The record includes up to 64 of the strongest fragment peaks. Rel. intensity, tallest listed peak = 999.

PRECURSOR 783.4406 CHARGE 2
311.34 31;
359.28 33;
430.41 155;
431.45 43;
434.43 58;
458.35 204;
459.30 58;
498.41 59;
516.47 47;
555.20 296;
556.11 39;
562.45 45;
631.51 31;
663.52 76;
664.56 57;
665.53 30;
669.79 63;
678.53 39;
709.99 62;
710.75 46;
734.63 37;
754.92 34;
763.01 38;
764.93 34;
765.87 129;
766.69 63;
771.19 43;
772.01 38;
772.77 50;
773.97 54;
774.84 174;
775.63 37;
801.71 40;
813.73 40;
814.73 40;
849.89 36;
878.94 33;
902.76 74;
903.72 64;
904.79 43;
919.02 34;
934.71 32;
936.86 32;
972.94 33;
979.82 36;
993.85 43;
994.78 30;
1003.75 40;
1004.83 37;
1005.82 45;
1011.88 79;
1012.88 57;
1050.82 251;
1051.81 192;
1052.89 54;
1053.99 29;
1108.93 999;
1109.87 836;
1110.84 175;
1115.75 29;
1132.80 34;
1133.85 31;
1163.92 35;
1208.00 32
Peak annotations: 516.47 y4, 631.51 y5, 801.71 y7, 1011.88 y9, 1108.93 y10, 555.20 y10++, 1208.00 y11, 359.28 b3, 458.35 b4, 765.87 b7, 1050.82 b10, 1163.92 b11, 993.85 y9-H2O, 430.41 a4, 774.84 parent-H2O++, 459.30 b4 isotope, 766.69 b7 isotope, 1012.88 y9 isotope, 1051.81 b10 isotope, 1109.87 y10 isotope
Shortlist:
1) FPNVPPLAVDLVER, probability 98%
Precursor mass error: +3.4 ppm | Explained intensity: 65% | Backbone bonds with an ion: 7 of 13 | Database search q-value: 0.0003 | Protein match: Mitogen-activated protein kinase (MPK4-2, D8RZE3) | Position in protein: 291-304 | Species: Selaginella moellendorffii | Measured neutral mass: 1564.867 Da

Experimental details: The sample is from Selaginella moellendorffii. Protease used: trypsin. MS used: Orbitrap Fusion Lumos. The fragment scans are low resolution (about ±0.5 m/z).